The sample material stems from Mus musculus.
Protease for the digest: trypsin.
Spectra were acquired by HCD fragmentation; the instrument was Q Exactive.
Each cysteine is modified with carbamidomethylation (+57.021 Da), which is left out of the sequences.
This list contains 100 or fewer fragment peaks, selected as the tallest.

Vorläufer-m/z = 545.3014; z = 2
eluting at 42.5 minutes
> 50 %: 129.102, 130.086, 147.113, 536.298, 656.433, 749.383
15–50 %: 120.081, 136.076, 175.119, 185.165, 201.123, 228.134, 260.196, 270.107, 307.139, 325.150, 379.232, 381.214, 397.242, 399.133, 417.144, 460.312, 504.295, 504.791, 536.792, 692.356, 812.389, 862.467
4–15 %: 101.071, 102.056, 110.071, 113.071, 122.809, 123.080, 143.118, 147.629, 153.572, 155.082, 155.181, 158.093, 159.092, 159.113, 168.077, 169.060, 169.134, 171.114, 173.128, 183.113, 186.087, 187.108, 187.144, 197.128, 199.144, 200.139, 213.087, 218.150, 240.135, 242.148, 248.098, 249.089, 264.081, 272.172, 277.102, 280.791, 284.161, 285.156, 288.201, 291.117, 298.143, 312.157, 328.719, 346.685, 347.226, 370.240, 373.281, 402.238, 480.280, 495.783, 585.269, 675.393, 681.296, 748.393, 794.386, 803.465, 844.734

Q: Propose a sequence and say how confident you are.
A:
1) AGVIGPDVYAK (confidence 0.99)

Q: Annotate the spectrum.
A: 147.113 -> y1, 218.150 -> y2, 381.214 -> y3, 480.280 -> y4, 692.356 -> y6, 346.685 -> y6 2+, 749.383 -> y7, 862.467 -> y8, 228.134 -> b3, 129.102 -> y1-H2O, 130.086 -> y1-NH3, 201.123 -> y2-NH3, 101.071 -> a2, 200.139 -> a3, 536.298 -> p-H2O 2+, 536.792 -> p-NH3 2+, 270.107 -> internal-GPD, 312.157 -> internal-PDV, 136.076 -> Y immonium

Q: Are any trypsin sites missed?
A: The peptide contains none.

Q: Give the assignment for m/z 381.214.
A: The peak at m/z 381.214 is y3: the last 3 residues (YAK), charge 1+.

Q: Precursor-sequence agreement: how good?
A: By calculation the m/z is 545.3006, which means an error of +1.5 ppm.